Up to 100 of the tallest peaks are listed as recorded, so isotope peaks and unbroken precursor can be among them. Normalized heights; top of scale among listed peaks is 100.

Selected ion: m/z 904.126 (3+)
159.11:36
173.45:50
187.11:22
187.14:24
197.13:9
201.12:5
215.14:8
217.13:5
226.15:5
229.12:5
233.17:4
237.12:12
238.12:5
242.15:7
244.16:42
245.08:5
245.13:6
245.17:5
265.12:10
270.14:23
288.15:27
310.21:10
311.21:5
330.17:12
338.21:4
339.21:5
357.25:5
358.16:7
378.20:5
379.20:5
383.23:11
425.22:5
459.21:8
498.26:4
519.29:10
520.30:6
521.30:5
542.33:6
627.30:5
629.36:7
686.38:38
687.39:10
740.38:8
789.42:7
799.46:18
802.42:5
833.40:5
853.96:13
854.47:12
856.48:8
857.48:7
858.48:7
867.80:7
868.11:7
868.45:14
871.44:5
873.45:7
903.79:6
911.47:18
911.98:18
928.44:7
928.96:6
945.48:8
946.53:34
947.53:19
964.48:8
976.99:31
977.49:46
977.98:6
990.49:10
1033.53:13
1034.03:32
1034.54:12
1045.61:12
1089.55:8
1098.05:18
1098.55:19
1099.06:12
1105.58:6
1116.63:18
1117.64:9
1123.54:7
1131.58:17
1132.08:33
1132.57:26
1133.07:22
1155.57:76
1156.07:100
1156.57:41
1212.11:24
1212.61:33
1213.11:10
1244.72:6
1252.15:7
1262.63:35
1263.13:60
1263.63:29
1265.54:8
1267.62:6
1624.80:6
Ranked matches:
1. SVTIDELMDEEGFKAVFIGSGAGLPK - very strong, 99%
Chemical formula: C121H192N28O40S | Calculated mass: 2709.3571 Da | Backbone bonds with an ion: 18 of 25 | Measured neutral mass: 2709.356 Da | Order not shown by the fragments: S1-V2, E10-F13, G21-G23, P25-K26
Peak labels:
159.11 → a2
187.11 → b2
187.14 → int TI-CO
197.13 → int TI-H2O
201.12 → int VT
215.14 → int TI
226.15 → y2-H2O
229.12 → int ID
242.15 → int AGL
244.16 → y2
245.08 → int DE
245.17 → y2 13C
270.14 → b3-H2O
288.15 → b3
330.17 → int TID
357.25 → y3
358.16 → int IDE
383.23 → b4-H2O
459.21 → int TIDE
542.33 → y6
627.30 → b6-H2O
629.36 → y7
686.38 → y8
687.39 → y8 13C
740.38 → b7-H2O
799.46 → y9
853.96 → y17++
854.47 → y17++ 13C
911.47 → y18++
911.98 → y18++ 13C
946.53 → y10
947.53 → y10 13C
976.99 → y19++
977.49 → y19++ 13C
1033.53 → y20++
1045.61 → y11
1089.55 → y21-NH3++
1098.05 → y21++
1098.55 → y21++ 13C
1099.06 → y21++ 13C2
1116.63 → y12
1117.64 → y12 13C
1155.57 → y22++
1156.07 → y22++ 13C
1156.57 → y22++ 13C2
1212.11 → y23++
1212.61 → y23++ 13C
1213.11 → y23++ 13C2
1244.72 → y13
1262.63 → y24++
1263.13 → y24++ 13C
1263.63 → y24++ 13C2

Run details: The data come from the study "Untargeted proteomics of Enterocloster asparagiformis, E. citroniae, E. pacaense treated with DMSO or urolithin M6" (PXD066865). Sample conditions: material: cell lysate; treatment: vehicle (DMSO); time: 4 h. Proteolysis: trypsin. Spectrometer: Orbitrap Fusion.